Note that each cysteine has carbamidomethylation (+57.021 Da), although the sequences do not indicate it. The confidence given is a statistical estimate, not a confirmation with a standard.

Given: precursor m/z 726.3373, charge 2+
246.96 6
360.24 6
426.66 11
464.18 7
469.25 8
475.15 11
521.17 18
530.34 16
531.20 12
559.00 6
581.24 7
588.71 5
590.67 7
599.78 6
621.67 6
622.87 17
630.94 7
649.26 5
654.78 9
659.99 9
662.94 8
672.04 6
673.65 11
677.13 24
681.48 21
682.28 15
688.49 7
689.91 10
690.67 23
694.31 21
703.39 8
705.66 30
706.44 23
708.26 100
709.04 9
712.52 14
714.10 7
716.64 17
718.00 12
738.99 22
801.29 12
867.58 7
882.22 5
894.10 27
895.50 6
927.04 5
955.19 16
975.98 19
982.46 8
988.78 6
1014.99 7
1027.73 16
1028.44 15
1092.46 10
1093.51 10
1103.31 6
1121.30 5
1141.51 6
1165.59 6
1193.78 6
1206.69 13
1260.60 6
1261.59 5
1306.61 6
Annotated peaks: b2 at 246.96; b3 at 360.24; y4 at 464.18; y5 at 521.17; a5 at 530.34; y12 2+ at 677.13; y8 at 894.10; y10 at 1092.46; b10 at 1103.31
Shortlist:
1. VM[Oxidation]IVVDEEGDSSR [highly likely]
PTMs: oxidation on M2
Bonds covered: 7 of 12
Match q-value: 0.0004
Protein: Enoyl reductase (ER) domain-containing protein (KP509_13G080600, A0A8T2TJB5)
Position in protein: 332-344
Measured neutral mass: 1450.660 Da

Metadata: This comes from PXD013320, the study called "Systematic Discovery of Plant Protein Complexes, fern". Source organism: Ceratopteris richardii. The sample was digested using trypsin. Measured on Orbitrap Fusion. The fragment scans are low resolution (about ±0.5 m/z).